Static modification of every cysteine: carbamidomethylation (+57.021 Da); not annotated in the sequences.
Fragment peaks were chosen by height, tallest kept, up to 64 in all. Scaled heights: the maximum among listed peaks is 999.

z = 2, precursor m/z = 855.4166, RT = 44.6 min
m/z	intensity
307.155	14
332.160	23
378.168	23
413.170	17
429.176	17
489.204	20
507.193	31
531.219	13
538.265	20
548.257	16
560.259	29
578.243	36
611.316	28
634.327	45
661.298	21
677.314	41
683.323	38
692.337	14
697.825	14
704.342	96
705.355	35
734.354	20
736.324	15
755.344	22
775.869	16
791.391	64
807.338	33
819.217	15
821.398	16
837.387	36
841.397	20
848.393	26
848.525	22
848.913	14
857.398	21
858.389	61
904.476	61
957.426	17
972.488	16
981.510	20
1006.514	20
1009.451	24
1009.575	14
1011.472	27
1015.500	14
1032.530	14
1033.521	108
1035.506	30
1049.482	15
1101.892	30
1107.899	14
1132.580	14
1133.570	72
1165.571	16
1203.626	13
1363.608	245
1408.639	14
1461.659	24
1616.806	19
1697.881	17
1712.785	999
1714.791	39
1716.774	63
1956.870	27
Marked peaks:
- 791.391: y7
- 904.476: y8 +L
- 1033.521: y9 +E
- 1132.580: y10 +V
- 1203.626: y11 +A
- 378.168: b3 +TFE
- 578.243: b5 +EA
- 677.314: b6 +V
- 1015.500: y9-H2O
- 489.204: b4-H2O
Peptide: TFEEAVELSAESLER
Probability: 0.90
PTMs: none; Elemental formula: C73H116N18O29; Calculated monoisotopic mass: 1708.8156 Da; Precursor mass error: +1.8 ppm; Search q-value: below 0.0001; Source protein: Putative sigma-54 modulation protein (SAMN05444388_11355, A0A1M6S6X1); Organism: Flavobacterium johnsoniae; Order not fixed by the main ion series: T1-E3, S9-R15

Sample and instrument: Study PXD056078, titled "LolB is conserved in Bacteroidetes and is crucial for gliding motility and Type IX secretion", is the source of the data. The specimen is from Flavobacterium johnsoniae. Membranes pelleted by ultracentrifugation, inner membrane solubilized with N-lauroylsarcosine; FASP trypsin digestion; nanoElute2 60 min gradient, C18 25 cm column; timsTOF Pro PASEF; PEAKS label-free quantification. The digestion used trypsin. Recorded on timsTOF Pro.